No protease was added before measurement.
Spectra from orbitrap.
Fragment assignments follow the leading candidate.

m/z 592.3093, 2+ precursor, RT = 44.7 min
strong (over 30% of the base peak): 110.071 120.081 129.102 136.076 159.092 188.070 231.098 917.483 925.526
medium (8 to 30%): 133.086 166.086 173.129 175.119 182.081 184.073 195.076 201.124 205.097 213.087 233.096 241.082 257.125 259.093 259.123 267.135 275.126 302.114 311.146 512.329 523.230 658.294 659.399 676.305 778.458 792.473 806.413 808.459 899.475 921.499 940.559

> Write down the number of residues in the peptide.
Residues: 9.

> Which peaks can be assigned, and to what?
  166.086 y1
  267.135 y2
  778.458 y6
  925.526 y7
  259.093 b2
  676.305 b5
  917.483 b7
  241.082 b2-H2O
  658.294 b5-H2O
  899.475 b7-H2O
  231.098 a2
  512.329 internal NRLK
  120.081 imm(F)

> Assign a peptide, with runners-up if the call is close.
EEFNRLKTF
Posterior probability: 99%

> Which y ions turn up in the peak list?
y1, y2, y6 and y7.